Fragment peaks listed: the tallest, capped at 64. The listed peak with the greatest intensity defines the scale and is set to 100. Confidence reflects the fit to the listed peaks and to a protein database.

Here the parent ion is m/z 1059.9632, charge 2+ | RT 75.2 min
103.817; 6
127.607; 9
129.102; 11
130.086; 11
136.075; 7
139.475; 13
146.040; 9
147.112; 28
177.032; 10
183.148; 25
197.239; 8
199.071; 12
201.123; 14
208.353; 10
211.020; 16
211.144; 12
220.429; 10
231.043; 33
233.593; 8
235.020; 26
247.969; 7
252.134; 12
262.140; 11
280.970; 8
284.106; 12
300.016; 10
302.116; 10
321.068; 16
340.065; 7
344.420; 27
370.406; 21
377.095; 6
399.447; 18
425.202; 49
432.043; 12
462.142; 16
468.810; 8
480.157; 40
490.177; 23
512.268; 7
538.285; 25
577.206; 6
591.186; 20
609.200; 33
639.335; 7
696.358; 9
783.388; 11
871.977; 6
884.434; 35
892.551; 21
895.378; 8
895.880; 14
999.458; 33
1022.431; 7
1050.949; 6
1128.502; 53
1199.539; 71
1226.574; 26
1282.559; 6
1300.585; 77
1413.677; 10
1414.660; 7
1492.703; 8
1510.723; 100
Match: LSC[Glutathione]PITAEDTSGTLYDK
Conf.: 0.90
Runners-up: none
Intensity explained: 56% | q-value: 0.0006 | Observed mass: 2117.912 Da | Order not shown by the fragments: L1-S2
Peaks accounted for:
103.817; 6 [none]
127.607; 9 [none]
129.102; 11 [y1-18]
130.086; 11 [y1-17]
136.075; 7 [imm(Y)]
139.475; 13 [none]
146.040; 9 [none]
147.112; 28 [y1]
177.032; 10 [none]
183.148; 25 [internal-PI-28]
197.239; 8 [none]
199.071; 12 [none]
201.123; 14 [b2]
208.353; 10 [none]
211.020; 16 [none]
211.144; 12 [internal-PI]
220.429; 10 [none]
231.043; 33 [none]
233.593; 8 [none]
235.020; 26 [none]
247.969; 7 [none]
252.134; 12 [none]
262.140; 11 [y2]
280.970; 8 [none]
284.106; 12 [none]
300.016; 10 [none]
302.116; 10 [none]
321.068; 16 [none]
340.065; 7 [none]
344.420; 27 [none]
370.406; 21 [none]
377.095; 6 [none]
399.447; 18 [none]
425.202; 49 [y3]
432.043; 12 [none]
462.142; 16 [none]
468.810; 8 [none]
480.157; 40 [none]
490.177; 23 [none]
512.268; 7 [internal-PITAE]
538.285; 25 [y4]
577.206; 6 [none]
591.186; 20 [b3-18]
609.200; 33 [b3]
639.335; 7 [y5]
696.358; 9 [y6]
783.388; 11 [y7]
871.977; 6 [none]
884.434; 35 [y8]
892.551; 21 [none]
895.378; 8 [none]
895.880; 14 [none]
999.458; 33 [y9]
1022.431; 7 [none]
1050.949; 6 [precursor-18^2]
1128.502; 53 [y10]
1199.539; 71 [y11]
1226.574; 26 [none]
1282.559; 6 [none]
1300.585; 77 [y12]
1413.677; 10 [y13]
1414.660; 7 [none]
1492.703; 8 [y14-18]
1510.723; 100 [y14]

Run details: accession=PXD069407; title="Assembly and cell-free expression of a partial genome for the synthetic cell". A multicistronic plasmid carrying several genes relevant to a synthetic cell, forming a partial minimal genome, was expressed in the recombinant PURE cell-free system. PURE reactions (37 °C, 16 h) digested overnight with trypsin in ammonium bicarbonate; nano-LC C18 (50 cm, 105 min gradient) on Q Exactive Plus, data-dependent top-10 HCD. Conditions of this sample: material: cell-free expression reaction (PURE system); time: 16 h at 37 °C; extract: tryptic digest. The digest was prepared with trypsin.